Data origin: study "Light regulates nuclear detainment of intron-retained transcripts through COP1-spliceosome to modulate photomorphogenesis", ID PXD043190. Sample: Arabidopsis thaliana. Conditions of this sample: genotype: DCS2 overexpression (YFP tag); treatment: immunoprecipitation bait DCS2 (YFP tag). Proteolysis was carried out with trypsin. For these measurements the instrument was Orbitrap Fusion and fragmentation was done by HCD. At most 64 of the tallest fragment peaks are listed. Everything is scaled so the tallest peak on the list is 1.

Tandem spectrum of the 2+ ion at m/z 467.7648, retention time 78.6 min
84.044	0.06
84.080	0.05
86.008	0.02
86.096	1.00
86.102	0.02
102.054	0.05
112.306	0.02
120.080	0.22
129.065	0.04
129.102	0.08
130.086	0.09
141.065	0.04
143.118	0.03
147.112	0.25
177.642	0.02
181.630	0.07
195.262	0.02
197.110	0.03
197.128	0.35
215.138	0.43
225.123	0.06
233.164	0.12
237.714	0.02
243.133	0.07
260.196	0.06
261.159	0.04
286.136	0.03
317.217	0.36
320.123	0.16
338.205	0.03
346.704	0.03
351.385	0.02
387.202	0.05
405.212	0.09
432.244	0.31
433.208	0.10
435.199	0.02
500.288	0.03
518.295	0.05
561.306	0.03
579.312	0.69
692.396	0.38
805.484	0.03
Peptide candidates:
1. ELLFDGIK	very high
Modifications: none | Molecular formula: C44H71N9O13 | Calculated mass: 933.5171 Da | Precursor mass error: -2.2 ppm | Share of listed intensity explained: 83% | Cleavages seen: 7 of 7 | Neutral mass: 933.515 Da
Matched peaks:
- 147.112: y1
- 260.196: y2
- 317.217: y3
- 432.244: y4
- 579.312: y5
- 692.396: y6
- 346.704: y6++
- 805.484: y7
- 243.133: b2
- 129.102: y1-H2O
- 130.086: y1-NH3
- 561.306: y5-H2O
- 225.123: b2-H2O
- 338.205: b3-H2O
- 102.054: a1
- 215.138: a2
- 233.164: int. LF-CO
- 261.159: int. LF
- 320.123: int. FDG
- 433.208: int. LFDG
- 84.044: imm E-H2O
- 84.080: imm K-NH3
- 86.096: imm L/I
- 120.080: imm F